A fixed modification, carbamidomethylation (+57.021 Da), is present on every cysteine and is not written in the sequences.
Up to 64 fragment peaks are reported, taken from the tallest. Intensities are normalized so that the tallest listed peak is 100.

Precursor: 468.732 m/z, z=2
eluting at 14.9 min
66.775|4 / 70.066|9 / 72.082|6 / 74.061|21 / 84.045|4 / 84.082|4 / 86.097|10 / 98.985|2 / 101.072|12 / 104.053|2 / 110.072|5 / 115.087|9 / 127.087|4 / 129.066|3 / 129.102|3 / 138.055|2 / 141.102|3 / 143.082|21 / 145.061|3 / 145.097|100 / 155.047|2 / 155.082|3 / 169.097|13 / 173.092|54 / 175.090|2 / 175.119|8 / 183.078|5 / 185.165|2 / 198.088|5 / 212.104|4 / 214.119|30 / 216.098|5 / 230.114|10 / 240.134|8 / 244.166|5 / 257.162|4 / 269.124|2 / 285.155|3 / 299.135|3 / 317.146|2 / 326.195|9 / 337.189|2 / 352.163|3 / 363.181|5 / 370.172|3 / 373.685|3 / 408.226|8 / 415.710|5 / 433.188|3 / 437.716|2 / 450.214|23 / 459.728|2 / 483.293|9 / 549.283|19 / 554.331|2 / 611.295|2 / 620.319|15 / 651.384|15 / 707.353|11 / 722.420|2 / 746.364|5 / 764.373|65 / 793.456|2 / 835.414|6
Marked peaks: {"175.12": "y1", "363.18": "y3", "450.21": "y4", "549.28": "y5", "620.32": "y6", "707.35": "y7", "764.37": "y8", "835.41": "y9", "173.09": "b2", "230.11": "b3", "317.15": "b4", "433.19": "y4-NH3", "746.36": "y8-H2O", "373.69": "y8-H2O^2", "155.08": "b2-H2O", "212.10": "b3-H2O", "299.14": "b4-H2O", "370.17": "b5-H2O", "74.06": "a1", "145.10": "a2", "459.73": "prec-H2O^2", "101.07": "int. AG-CO", "129.07": "int. AG", "145.06": "int. GS", "198.09": "int. AGS-H2O", "216.10": "int. AGS", "72.08": "imm(V)", "104.05": "imm(M)"}
Top candidate: TAGSAVSGMR [confident, 99%]
Theoretical neutral mass: 935.4495 Da | Explained intensity: 64% | Backbone bonds with an ion: 8 of 9 | Protein: YjbF family lipoprotein (Pden_4135, A1B9K5) | Residues: 40-49 | Taxon: Paracoccus denitrificans

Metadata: Sample: Paracoccus denitrificans PD1222. Mid-exponential cells in minimal medium with succinate or glycolate; SDS lysis with heat and sonication, TCEP reduction, iodoacetamide alkylation, SP3 cleanup, trypsin digestion, C18 desalting; LC-MS/MS on Q Exactive. Conditions of this sample: strain: PD1222; material: cells; time: mid-exponential phase; extract: SDS lysate, tryptic peptides (SP3). Protease: trypsin. Note that the instrument was Q Exactive.